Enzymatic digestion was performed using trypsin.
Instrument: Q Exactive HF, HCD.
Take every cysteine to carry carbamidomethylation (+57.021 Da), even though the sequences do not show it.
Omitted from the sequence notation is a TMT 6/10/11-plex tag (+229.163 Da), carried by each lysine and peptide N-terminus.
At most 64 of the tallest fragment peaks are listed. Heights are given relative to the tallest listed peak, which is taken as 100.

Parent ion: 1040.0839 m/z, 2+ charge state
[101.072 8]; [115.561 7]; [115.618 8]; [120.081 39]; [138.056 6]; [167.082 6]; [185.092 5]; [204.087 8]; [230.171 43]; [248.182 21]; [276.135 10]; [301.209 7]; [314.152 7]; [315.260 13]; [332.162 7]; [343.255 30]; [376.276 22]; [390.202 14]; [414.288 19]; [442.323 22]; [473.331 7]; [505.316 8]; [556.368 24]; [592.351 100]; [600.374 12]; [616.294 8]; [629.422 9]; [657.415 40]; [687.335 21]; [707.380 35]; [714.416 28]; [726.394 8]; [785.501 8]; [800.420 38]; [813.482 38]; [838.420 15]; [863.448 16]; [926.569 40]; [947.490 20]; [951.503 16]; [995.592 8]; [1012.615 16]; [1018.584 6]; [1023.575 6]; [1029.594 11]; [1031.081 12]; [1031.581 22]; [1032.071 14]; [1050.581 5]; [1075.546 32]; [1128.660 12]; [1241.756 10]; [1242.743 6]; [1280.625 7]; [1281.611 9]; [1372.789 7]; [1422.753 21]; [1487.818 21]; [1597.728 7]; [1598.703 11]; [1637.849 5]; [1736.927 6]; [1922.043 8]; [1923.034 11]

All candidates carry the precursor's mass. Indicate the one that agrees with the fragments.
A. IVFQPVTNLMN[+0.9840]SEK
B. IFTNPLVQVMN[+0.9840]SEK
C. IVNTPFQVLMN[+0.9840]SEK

C.

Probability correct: 99%
Identified fragments: [(592.351, "y3"), (230.171, "intact tag"), (657.415, "b4"), (120.081, "imm(F)"), (707.380, "y4"), (343.255, "b1"), (556.368, "b3"), (442.323, "b2"), (376.276, "y1"), (1031.581, "parent-H2O++ 13C"), (1487.818, "b11"), (1422.753, "y10"), (951.503, "y6"), (838.420, "y5"), (315.260, "a1"), (1128.660, "b8"), (1031.081, "parent-H2O++"), (1029.594, "b7"), (1241.756, "b9"), (276.135, "int(FQ)"), (629.422, "a4"), (101.072, "imm(Q)"), (505.316, "y2"), (1372.789, "b10"), (1736.927, "y13"), (1050.581, "y7"), (1637.849, "y12")]